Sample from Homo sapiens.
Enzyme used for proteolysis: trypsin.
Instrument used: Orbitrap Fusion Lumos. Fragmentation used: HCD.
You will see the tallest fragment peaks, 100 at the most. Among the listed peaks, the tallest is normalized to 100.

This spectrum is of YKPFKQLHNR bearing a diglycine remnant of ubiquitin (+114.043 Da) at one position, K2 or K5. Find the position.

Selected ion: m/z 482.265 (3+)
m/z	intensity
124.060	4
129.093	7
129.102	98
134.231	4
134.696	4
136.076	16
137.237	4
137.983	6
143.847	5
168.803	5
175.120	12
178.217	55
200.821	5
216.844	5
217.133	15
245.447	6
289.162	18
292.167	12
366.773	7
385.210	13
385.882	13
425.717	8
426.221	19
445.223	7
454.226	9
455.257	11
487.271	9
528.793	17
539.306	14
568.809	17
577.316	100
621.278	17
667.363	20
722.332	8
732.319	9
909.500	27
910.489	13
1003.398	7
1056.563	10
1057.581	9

K5 is the site: YKPFK(gg)QLHNR. y7²⁺ at 528.793, y8²⁺ at 577.316 and y6 at 909.500 will fit K5 but will not fit K2.

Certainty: confident
Fragment ions:
mz,ion
175.120,y1
289.162,y2
426.221,y3
539.306,y4
667.363,y5
909.500,y6
455.257,y6²⁺
1056.563,y7
528.793,y7²⁺
577.316,y8²⁺
385.210,y8³⁺
292.167,b2
568.809,y8-NH3²⁺
487.271,internal-PFK(gg)
136.076,imm Y